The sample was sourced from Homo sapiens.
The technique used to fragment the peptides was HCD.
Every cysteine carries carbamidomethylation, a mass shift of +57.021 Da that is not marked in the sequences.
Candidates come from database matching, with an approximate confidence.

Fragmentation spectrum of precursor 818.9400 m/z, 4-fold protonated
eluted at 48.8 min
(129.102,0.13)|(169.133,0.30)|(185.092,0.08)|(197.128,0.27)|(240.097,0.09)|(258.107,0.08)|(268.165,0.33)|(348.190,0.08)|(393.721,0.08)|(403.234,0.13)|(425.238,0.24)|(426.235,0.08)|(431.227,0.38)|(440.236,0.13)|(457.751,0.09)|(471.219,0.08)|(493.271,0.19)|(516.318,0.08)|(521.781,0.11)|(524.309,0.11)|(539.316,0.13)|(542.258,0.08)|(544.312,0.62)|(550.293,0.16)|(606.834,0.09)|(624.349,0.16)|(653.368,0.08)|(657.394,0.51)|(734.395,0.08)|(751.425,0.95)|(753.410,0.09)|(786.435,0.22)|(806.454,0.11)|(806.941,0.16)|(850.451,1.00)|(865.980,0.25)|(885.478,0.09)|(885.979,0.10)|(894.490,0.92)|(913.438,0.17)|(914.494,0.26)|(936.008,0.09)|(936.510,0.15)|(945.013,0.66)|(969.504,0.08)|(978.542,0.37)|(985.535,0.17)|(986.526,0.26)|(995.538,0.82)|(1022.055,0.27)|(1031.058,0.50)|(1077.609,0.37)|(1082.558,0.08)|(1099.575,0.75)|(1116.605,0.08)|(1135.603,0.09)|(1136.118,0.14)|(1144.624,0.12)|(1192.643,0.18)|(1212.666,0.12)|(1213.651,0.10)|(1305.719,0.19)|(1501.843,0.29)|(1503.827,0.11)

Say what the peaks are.
y3 +HQR: 440.24
y5 +AI: 624.35
y7 +PE: 850.45
y8 +K: 978.54
y9 +V: 1077.61
y9^2: 539.32
y10 +D: 1192.64
y11 +L: 1305.72
y11^2: 653.37
y13 +PV: 1501.84
y13^2: 751.43
y15^2 +TQ: 865.98
y16^2 +G: 894.49
y17^2 +T: 945.01
y18^2 +T: 995.54
y19^2 +A: 1031.06
y22^2 +GGL: 1144.62
b2 +PV: 197.13
b3 +A: 268.17
b4 +Y: 431.23
b5 +I: 544.31
b6 +I: 657.39
b7 +E: 786.44
b8 +Q: 914.49
b9 +A: 985.54
b11 +GG: 1099.58
b12 +L: 1212.67
y14-18^2: 806.45
y14-17^2: 806.94
y16-18^2: 885.48
y16-17^2: 885.98
y17-18^2: 936.01
y17-17^2: 936.51
y18-18^2: 986.53
y19-18^2: 1022.06
y22-18^2: 1135.60
y22-17^2: 1136.12
b11-17: 1082.56
a2: 169.13
a4: 403.23
a5: 516.32
EQ-18 internal: 240.10
EQ internal: 258.11
AYI internal: 348.19
PVLD internal: 425.24
TQPV internal: 426.24
PVLDV internal: 524.31

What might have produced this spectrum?
PVAYIIEQAGGLATTGTQPVLDVKPEAIHQR
How sure: 90%

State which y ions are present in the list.
y3, y5, y7, y8, y9, y10, y11, y13, y15, y16, y17, y18, y19 and y22.

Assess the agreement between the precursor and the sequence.
Error -7.8 ppm vs. calculated m/z 818.9464.

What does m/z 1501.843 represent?
The signal at m/z 1501.843 corresponds to y13, namely the last 13 residues (PVLDVKPEAIHQR), charge 1+.